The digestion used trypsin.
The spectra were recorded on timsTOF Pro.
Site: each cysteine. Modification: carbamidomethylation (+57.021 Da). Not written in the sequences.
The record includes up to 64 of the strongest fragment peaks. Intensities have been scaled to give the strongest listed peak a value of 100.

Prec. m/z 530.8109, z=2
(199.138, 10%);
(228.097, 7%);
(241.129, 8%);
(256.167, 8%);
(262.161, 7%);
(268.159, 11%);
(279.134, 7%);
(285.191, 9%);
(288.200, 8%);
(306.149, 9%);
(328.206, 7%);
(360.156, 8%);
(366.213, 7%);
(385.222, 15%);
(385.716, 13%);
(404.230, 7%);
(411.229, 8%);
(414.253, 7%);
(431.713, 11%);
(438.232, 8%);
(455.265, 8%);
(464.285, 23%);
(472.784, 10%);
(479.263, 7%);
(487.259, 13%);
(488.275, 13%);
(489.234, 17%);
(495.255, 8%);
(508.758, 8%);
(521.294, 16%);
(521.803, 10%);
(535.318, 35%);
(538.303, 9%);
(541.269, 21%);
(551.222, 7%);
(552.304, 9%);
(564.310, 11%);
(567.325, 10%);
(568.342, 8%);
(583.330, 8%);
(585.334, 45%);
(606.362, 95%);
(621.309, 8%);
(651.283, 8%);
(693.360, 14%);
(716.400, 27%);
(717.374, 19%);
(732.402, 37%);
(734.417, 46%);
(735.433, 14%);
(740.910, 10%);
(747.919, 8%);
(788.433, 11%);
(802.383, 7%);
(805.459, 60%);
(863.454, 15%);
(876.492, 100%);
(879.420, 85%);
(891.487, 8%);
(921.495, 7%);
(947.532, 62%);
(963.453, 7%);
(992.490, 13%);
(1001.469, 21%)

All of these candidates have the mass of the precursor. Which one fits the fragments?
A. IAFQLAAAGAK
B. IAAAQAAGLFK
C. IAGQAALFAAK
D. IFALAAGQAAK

B: IAAAQAAGLFK. Matched b and y ion counts: 3 for A, 9 for B, 2 for C and 1 for D.

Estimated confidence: secure
Peaks accounted for: 876.492 = y9; 606.362 = y6; 947.532 = y10; 805.459 = y8; 734.417 = y7; 535.318 = y5; 464.285 = y4; 788.433 = y8-NH3; 521.803 = precursor-H2O²⁺; 438.232 = b5-NH3; 256.167 = b3; 455.265 = b5